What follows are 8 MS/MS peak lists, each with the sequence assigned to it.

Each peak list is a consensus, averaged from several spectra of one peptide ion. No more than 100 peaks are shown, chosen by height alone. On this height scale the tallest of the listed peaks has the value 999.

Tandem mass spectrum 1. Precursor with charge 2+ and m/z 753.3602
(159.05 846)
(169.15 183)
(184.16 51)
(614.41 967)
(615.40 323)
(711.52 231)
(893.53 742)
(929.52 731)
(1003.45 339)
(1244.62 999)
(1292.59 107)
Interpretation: RGGVDEPFAWESR - highly likely, 90%
Modifications: none
Backbone bonds with an ion: 5 of 12
Explained peaks: 159.05: Imm-W, 614.41: b6, 615.40: b6 isotope, 711.52: b7, 929.52: b9, 1244.62: b11, 1292.59: y11

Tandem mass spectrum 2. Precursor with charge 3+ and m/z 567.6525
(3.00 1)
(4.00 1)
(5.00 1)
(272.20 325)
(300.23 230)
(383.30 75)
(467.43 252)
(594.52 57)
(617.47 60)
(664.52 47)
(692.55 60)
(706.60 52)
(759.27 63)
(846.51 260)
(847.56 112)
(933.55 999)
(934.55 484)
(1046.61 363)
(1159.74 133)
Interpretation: SVLLELISTETDPRK - highly likely, 90%
Modifications: none
Backbone bonds with an ion: 5 of 14
Explained peaks: 272.20: a3, 300.23: b3, 383.30: y3-NH3, 467.43: y8 2+, 692.55: y12-H2O 2+, 846.51: y7, 847.56: y7 isotope, 933.55: y8, 934.55: y8 isotope, 1046.61: y9, 1159.74: y10

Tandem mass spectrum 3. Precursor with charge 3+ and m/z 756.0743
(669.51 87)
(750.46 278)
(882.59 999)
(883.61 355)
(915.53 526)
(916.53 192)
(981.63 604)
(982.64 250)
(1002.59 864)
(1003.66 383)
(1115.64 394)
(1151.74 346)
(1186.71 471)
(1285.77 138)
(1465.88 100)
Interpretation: RQGLNVVDVVALSGGHTIGMSR - highly likely, 90%
Modifications: none
Backbone bonds with an ion: 8 of 21
Explained peaks: 669.51: b20 3+, 882.59: b8, 883.61: b8 isotope, 915.53: y9, 916.53: y9 isotope, 981.63: b9, 982.64: b9 isotope, 1002.59: y10, 1003.66: y10 isotope, 1115.64: y11, 1151.74: b11, 1186.71: y12, 1285.77: y13, 1465.88: b15

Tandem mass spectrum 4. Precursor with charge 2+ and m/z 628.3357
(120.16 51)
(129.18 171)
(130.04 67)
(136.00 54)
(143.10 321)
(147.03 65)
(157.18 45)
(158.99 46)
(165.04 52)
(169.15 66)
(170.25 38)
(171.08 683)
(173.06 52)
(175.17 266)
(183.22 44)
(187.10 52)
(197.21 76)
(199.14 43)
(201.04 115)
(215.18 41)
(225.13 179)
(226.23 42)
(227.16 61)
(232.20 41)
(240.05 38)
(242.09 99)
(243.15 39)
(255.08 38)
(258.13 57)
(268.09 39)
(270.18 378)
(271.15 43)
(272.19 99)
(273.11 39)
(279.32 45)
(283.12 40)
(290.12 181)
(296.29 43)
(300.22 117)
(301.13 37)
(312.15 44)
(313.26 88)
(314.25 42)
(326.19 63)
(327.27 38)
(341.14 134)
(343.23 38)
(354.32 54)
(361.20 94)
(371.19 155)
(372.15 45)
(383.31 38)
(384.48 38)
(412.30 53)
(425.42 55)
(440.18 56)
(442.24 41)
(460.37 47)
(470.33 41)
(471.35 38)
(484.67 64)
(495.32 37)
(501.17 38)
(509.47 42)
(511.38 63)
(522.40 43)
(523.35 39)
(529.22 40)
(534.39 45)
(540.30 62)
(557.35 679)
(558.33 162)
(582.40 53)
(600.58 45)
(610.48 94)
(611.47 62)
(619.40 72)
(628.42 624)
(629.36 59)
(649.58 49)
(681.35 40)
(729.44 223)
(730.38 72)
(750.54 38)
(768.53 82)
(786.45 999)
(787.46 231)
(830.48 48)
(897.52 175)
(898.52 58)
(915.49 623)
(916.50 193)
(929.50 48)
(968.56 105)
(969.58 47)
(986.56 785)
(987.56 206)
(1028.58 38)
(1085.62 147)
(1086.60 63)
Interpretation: VAVAEGTAPVAN(+0.98)R - almost certain, 99%
Modifications: deamidation on N12
Backbone bonds with an ion: 10 of 12
Explained peaks: 143.10: a2, 157.18: y1-H2O, 171.08: b2, 175.17: y1, 242.09: a3, 270.18: b3, 272.19: y2-H2O, 290.12: y2, 313.26: a4, 341.14: b4, 343.23: y3-H2O, 361.20: y3, 460.37: y4, 470.33: b5, 540.30: y5-NH3, 557.35: y5, 558.33: y5 isotope, 681.35: b8-H2O, 729.44: y7, 730.38: y7 isotope, 768.53: y8-H2O or a9, 786.45: y8, 787.46: y8 isotope, 897.52: y9-H2O, 915.49: y9, 916.50: y9 isotope, 968.56: y10-H2O, 986.56: y10, 987.56: y10 isotope, 1085.62: y11, 1086.60: y11 isotope

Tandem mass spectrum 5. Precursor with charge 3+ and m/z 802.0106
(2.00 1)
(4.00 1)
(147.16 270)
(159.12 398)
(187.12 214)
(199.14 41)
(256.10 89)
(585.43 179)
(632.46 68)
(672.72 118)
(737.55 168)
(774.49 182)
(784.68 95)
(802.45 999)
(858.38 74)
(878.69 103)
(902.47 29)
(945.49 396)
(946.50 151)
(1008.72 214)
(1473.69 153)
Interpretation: SSVDGWGELEDGNIHEENSSDK - highly likely, 90%
Modifications: none
Backbone bonds with an ion: 6 of 21
Explained peaks: 147.16: y1, 159.12: Imm-W, 256.10: b3-H2O, 632.46: b6, 672.72: y12 2+ or y18 3+, 737.55: y13 2+, 858.38: y15 2+, 945.49: y8, 946.50: y8 isotope, 1008.72: y18 2+, 1473.69: y13

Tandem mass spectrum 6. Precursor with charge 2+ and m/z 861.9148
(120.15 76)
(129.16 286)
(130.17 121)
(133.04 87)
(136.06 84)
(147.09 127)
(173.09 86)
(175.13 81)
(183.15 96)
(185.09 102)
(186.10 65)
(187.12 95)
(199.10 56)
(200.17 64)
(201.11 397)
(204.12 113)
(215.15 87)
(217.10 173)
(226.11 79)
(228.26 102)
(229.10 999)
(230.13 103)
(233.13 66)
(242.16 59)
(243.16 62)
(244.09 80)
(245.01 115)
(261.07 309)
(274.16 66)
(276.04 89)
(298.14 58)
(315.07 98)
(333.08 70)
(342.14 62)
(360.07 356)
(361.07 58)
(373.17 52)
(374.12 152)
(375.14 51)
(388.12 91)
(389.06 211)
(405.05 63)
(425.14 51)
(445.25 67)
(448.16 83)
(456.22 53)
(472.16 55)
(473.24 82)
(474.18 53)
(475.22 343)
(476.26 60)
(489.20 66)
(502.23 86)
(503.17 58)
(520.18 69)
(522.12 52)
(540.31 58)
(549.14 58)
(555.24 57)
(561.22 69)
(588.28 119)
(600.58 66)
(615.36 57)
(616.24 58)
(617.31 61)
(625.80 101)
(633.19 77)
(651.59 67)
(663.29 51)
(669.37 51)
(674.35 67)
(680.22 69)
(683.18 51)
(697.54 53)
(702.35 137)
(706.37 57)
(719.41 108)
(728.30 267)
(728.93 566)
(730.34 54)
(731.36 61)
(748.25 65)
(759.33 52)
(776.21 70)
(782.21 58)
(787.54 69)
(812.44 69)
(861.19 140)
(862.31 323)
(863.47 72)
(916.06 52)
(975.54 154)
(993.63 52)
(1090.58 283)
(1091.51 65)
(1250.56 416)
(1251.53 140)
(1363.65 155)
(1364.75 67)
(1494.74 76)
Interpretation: VEMLC(+57.02)DLC(+57.02)NITLNK - almost certain, 99%
Modifications: carbamidomethylation on C5 and carbamidomethylation on C8
Backbone bonds with an ion: 12 of 13
Explained peaks: 147.09: y1, 201.11: a2, 229.10: b2, 243.16: y2-H2O, 244.09: y2-NH3, 261.07: y2, 342.14: b3-H2O, 360.07: b3, 361.07: b3 isotope, 374.12: y3, 375.14: y3 isotope, 445.25: a4, 473.24: b4, 475.22: y4, 476.26: y4 isotope, 588.28: y5, 625.80: y10 2+, 633.19: b5, 702.35: y6, 730.34: b6-H2O, 748.25: b6, 812.44: y13 2+, 975.54: y8, 1090.58: y9, 1091.51: y9 isotope, 1250.56: y10, 1251.53: y10 isotope, 1363.65: y11, 1364.75: y11 isotope, 1494.74: y12

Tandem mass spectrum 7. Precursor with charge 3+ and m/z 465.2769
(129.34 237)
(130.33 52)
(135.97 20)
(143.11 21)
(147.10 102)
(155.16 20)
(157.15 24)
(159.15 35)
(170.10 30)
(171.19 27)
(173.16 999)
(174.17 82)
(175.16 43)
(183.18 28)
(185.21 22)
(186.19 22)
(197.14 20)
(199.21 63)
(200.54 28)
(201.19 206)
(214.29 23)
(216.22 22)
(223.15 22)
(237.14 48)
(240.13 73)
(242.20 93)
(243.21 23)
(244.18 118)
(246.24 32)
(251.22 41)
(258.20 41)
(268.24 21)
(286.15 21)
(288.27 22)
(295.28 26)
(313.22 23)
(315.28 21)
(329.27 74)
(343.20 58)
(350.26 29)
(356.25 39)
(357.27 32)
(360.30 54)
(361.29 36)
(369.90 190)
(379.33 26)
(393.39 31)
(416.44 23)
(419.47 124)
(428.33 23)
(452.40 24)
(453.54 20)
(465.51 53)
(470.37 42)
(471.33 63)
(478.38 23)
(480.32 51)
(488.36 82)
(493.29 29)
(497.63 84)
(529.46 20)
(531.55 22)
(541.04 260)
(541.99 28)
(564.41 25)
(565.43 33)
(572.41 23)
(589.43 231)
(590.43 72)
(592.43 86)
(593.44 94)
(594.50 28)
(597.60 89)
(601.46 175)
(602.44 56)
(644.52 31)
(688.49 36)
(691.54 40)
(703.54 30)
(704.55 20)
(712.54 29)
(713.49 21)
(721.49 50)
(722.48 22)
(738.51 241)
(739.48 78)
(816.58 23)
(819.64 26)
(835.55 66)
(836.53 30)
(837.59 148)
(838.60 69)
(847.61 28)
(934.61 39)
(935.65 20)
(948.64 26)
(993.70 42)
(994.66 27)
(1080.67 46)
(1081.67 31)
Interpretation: SLISGVVHLQNVK - almost certain, 99%
Modifications: none
Backbone bonds with an ion: 10 of 12
Explained peaks: 147.10: y1, 173.16: a2, 183.18: b2-H2O, 201.19: b2, 246.24: y2, 360.30: y3, 369.90: y6 2+, 419.47: y7 2+, 470.37: y4-H2O, 471.33: y4-NH3, 488.36: y4, 497.63: y9 2+, 541.04: y10 2+, 597.60: y11 2+, 601.46: y5, 602.44: y5 isotope, 738.51: y6, 739.48: y6 isotope, 837.59: y7, 838.60: y7 isotope, 993.70: y9, 994.66: y9 isotope, 1080.67: y10, 1081.67: y10 isotope

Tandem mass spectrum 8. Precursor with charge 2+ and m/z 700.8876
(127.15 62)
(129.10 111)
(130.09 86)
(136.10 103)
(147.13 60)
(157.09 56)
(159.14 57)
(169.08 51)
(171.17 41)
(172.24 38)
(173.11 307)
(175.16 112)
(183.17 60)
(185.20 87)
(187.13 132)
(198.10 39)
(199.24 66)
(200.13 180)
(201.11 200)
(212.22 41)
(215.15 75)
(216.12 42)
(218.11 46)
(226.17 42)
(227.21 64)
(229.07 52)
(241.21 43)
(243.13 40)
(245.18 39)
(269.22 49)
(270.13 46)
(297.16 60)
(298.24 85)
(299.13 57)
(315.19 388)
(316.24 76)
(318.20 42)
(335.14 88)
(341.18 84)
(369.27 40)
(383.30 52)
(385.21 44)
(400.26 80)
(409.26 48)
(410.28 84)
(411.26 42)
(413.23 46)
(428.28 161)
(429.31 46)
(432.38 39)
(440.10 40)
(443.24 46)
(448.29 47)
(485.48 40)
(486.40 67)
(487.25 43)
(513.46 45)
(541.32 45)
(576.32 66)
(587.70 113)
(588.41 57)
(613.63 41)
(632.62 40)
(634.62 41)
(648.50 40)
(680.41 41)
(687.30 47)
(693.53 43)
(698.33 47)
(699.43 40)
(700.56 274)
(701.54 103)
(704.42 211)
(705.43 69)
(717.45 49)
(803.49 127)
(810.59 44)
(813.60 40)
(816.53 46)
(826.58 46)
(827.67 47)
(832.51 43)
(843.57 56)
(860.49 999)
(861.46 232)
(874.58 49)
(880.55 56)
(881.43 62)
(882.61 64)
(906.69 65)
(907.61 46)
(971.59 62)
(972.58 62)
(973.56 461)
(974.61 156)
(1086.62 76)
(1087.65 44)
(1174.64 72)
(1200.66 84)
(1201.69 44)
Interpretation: SINLLGVQQIC(+57.02)R - almost certain, 99%
Modifications: carbamidomethylation on C11
Backbone bonds with an ion: 10 of 11
Explained peaks: 173.11: a2, 175.16: y1, 183.17: b2-H2O, 201.11: b2, 297.16: b3-H2O, 298.24: b3-NH3, 315.19: b3, 318.20: y2-NH3, 335.14: y2, 400.26: a4, 410.28: b4-H2O, 428.28: b4, 429.31: b4 isotope, 448.29: y3, 513.46: a5, 541.32: b5, 576.32: y4, 680.41: b7-NH3, 704.42: y5, 705.43: y5 isotope, 803.49: y6, 860.49: y7, 861.46: y7 isotope, 973.56: y8, 974.61: y8 isotope, 1086.62: y9, 1087.65: y9 isotope, 1200.66: y10, 1201.69: y10 isotope

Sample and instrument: organism=Zea mays. The data were collected using HCD fragmentation. Fragment masses are of low resolution, good to about 0.5 m/z.